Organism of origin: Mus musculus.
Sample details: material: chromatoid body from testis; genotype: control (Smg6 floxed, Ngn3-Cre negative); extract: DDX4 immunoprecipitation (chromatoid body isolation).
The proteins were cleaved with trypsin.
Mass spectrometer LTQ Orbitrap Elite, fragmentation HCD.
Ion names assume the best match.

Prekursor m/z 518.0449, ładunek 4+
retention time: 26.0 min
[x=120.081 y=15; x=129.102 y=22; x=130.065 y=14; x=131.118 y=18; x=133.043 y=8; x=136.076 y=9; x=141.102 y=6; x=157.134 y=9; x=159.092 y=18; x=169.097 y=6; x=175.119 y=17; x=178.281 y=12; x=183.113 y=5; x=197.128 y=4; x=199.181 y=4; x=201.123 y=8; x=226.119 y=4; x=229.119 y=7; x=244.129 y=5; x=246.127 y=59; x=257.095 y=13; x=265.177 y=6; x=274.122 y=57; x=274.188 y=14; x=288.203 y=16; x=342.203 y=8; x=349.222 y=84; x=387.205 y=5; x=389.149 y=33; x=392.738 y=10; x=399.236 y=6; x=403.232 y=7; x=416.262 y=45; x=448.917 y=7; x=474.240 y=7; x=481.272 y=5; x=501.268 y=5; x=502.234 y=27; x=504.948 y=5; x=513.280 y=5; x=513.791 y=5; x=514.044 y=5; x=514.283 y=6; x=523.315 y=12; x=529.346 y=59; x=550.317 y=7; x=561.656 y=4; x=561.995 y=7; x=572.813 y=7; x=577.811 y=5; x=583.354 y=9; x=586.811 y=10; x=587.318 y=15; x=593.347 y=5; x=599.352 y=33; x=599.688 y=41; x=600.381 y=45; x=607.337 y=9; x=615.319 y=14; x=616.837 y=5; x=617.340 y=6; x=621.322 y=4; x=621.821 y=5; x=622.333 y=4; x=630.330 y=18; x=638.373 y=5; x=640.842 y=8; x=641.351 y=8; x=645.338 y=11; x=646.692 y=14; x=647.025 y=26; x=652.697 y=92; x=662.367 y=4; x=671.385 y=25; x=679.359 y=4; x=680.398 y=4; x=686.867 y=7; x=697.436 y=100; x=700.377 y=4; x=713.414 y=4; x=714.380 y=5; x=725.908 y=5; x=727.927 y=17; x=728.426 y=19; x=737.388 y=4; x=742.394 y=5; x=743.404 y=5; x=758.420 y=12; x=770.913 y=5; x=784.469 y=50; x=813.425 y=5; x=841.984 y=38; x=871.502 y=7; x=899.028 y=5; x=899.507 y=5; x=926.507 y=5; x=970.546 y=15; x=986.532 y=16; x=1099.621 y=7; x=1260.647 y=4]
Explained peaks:
- y1 +R, 175.119
- y2 +I, 288.203
- y3 +Q, 416.262
- y4 +L, 529.346
- y4(2+), 265.177
- y5 +A, 600.381
- y6 +P, 697.436
- y6(2+), 349.222
- y7 +S, 784.469
- y7(2+), 392.738
- y8 +W, 970.546
- y10(2+) +DK, 607.337
- y11(2+) +K, 671.385
- y12(2+) +L, 727.927
- y13(3+) +I, 523.315
- y14(2+) +D, 841.984
- y14(3+), 561.656
- y15(3+) +L, 599.352
- y16(3+) +C[Carbamidomethyl], 652.697
- b2 +IC[Carbamidomethyl], 274.122
- b3 +L, 387.205
- b4 +D, 502.234
- b5 +I, 615.319
- b9, 1099.621
- b9(2+), 550.317
- b11(2+) +WS, 686.867
- b13(2+) +PA, 770.913
- b13(3+), 514.283
- y3-NH3, 399.236
- y5-NH3, 583.354
- a2, 246.127
- a4, 474.240
- a5, 587.318
- prec-NH3(4+), 513.791
- internal PA-CO, 141.102
- internal PA, 169.097
- internal LD-CO, 201.123
- internal LD, 229.119
- internal KD, 244.129
- internal LDI, 342.203
- internal C[Carbamidomethyl]LD, 389.149
- Imm-C(cam), 133.043
- Imm-W, 159.092
- prec-NH3(4+) iso1, 514.044
- y14(3+) iso1, 561.995
- y15(3+) iso1, 599.688
- y12(2+) iso1, 728.426
Candidate: IC[Carbamidomethyl]LDILKDKWSPALQIR
Reliability: firm, 99%
Not ruled out: nothing close
Mass error: +0.1 ppm
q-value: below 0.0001
Protein: Ubiquitin-conjugating enzyme E2 N (Ube2n, P61089)
Species: Mus musculus
Neutral mass: 2068.150 Da
Order taken from the database: D8-K9